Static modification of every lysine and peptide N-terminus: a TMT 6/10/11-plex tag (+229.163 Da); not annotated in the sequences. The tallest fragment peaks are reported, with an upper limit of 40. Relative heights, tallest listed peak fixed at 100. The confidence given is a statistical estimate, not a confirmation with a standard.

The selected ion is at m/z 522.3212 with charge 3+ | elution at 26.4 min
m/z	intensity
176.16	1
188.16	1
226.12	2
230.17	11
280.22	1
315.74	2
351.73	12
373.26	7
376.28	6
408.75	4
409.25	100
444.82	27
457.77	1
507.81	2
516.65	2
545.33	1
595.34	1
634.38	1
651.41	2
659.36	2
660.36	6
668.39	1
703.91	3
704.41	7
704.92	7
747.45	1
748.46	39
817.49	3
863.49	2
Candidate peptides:
  KDDPQFK, probability 98%
Formula: C63[13C]12H120N13[15N]3O19 | Error: +12.0 ppm | Explained intensity: 71% | Observed mass: 1563.942 Da
Peak labels:
226.12: int. PQ
230.17: cleaved tag
351.73: b2++
376.28: y1
409.25: b3++
457.77: b4++
516.65: p-NH3+++
595.34: b6++
634.38: y3-NH3
651.41: y3
748.46: y4
817.49: b3
863.49: y5

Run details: The sample was digested using trypsin. MS2 fragmentation method: HCD.